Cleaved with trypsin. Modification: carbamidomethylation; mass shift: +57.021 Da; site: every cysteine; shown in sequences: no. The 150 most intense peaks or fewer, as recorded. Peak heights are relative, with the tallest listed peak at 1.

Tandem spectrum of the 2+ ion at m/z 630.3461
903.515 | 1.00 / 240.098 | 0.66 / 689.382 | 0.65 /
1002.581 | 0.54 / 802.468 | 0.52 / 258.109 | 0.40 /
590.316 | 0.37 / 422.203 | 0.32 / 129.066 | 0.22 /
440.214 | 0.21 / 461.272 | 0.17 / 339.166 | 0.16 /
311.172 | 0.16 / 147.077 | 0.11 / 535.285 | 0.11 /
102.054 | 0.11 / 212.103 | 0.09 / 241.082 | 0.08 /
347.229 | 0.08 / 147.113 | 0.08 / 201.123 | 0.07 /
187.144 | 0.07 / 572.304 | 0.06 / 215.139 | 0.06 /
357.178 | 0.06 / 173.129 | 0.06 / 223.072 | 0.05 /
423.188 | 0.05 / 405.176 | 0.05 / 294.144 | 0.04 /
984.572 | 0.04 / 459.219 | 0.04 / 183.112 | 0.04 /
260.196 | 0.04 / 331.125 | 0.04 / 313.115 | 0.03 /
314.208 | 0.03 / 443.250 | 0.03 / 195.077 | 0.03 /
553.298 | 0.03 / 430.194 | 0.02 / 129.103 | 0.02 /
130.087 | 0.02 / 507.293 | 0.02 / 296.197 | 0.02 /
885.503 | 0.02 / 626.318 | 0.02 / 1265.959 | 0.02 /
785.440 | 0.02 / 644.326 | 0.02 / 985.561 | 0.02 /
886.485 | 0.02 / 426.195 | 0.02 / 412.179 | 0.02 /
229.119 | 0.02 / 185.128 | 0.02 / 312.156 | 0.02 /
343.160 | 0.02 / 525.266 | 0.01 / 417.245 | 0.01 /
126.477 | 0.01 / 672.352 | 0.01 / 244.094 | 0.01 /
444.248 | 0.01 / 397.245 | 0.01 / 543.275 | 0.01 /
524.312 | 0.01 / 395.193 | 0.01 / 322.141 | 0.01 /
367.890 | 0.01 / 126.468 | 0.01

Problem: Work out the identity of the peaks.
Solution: 147.11 (y_1 +K); 260.20 (y_2 +I); 347.23 (y_3 +S); 461.27 (y_4 +N); 590.32 (y_5 +E); 689.38 (y_6 +V); 802.47 (y_7 +L); 903.52 (y_8 +T); 1002.58 (y_9 +V); 258.11 (b_2 +EQ); 357.18 (b_3 +V); 129.10 (y_1-H2O); 130.09 (y_1-NH3); 444.25 (y_4-NH3); 572.30 (y_5-H2O); 672.35 (y_6-NH3); 785.44 (y_7-NH3); 885.50 (y_8-H2O); 886.49 (y_8-NH3); 984.57 (y_9-H2O); 985.56 (y_9-NH3); 240.10 (b_2-H2O); 241.08 (b_2-NH3); 339.17 (b_3-H2O); 440.21 (b_4-H2O); 553.30 (b_5-H2O); 102.05 (a_1); 173.13 (internal VT-CO); 183.11 (internal VT-H2O); 187.14 (internal TL-CO); 201.12 (internal VT); 215.14 (internal TL); 229.12 (internal VE); 244.09 (internal EN); 296.20 (internal VTL-H2O); 313.12 (internal ENS-H2O); 314.21 (internal VTL); 331.13 (internal ENS); 343.16 (internal VEN); 430.19 (internal VENS); 443.25 (internal TLVE)

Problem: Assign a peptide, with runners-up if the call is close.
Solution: EQVTLVENSIK (very high)

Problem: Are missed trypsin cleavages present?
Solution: There are none.

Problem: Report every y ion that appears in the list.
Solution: y1, y2, y3, y4, y5, y6, y7, y8 and y9.

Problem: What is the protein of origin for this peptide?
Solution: Structural maintenance of chromosomes protein (SMACR_01999, A0A8S8ZS30), residues 418 to 428.

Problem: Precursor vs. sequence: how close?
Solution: The error is +0.6 ppm, given a calculated m/z of 630.3457.